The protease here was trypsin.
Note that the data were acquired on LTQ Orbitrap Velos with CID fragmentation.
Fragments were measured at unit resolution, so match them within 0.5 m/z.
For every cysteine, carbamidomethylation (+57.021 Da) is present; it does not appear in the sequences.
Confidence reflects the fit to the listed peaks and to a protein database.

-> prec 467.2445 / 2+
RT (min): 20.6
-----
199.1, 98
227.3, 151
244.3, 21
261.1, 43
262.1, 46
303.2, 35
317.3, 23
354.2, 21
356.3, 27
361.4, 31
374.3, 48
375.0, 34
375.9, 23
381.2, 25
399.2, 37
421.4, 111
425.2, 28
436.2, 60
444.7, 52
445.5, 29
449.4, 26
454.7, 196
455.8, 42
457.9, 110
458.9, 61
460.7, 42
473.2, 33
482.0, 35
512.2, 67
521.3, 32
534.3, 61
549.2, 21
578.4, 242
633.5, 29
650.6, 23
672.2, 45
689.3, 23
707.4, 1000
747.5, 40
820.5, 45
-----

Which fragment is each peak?
199.1 a2 | 227.3 b2 | 244.3 y2-H2O | 262.1 y2 | 356.3 b3 | 361.4 y3 | 457.9 parent-H2O^2 | 521.3 y4 | 578.4 y5 | 689.3 y6-H2O | 707.4 y6 | 820.5 y7

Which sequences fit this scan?
ILEGCVSR
Match confidence: near certain

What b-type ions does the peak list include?
b2 and b3.